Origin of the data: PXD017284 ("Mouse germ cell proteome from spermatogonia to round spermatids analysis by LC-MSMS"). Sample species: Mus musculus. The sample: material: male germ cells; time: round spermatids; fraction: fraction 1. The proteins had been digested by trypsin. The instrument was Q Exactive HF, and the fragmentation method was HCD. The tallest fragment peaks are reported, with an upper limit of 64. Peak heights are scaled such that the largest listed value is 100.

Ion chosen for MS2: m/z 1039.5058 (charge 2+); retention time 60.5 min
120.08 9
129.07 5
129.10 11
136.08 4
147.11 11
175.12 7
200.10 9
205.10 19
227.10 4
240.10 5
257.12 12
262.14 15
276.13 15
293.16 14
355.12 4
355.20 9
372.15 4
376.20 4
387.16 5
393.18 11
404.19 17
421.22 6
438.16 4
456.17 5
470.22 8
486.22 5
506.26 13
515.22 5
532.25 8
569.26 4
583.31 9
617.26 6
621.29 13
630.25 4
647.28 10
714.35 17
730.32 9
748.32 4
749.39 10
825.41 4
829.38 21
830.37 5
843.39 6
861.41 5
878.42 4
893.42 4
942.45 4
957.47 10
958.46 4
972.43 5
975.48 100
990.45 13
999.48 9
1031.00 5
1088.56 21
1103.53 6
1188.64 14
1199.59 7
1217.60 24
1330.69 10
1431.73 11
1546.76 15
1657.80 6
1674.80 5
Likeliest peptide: FGAQQDTIEIPEKDLMDK
Probability: 0.99
Other possibilities: -
Modifications: none
Molecular formula: C90H144N22O32S
Calculated mass: 2077.0038 Da
Intensity explained: 78%
Bonds covered: 16 of 17
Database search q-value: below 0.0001
Protein's organism: Mus musculus
Order taken from the database: F1-G2
Peaks accounted for: 975.48 -> y8; 1217.60 -> y10; 1088.56 -> y9; 205.10 -> b2; 404.19 -> b4; 714.35 -> int(PEKDLM); 262.14 -> y2; 276.13 -> b3; 1546.76 -> y13; 621.29 -> y5; 990.45 -> b9; 506.26 -> y4; 257.12 -> int(QQ); 1431.73 -> y12; 393.18 -> y3; 129.10 -> y1-H2O; 147.11 -> y1; 749.39 -> y6; 957.47 -> y8-H2O; 1330.69 -> y11; 647.28 -> b6; 120.08 -> imm(F); 355.20 -> int(PEK); 200.10 -> int(AQ); 532.25 -> b5; 470.22 -> int(PEKD); 1199.59 -> y10-H2O; 843.39 -> b8-H2O; 1657.80 -> y14-NH3; 1103.53 -> b10; 972.43 -> b9-H2O; 515.22 -> b5-NH3; 129.07 -> int(GA); 861.41 -> b8; 387.16 -> b4-NH3; 1031.00 -> precursor-NH3(2+); 227.10 -> int(PE); 748.32 -> b7; 958.46 -> y8-NH3; 878.42 -> y7; 893.42 -> y15-NH3(2+); 372.15 -> int(QQD); 376.20 -> a4; 630.25 -> b6-NH3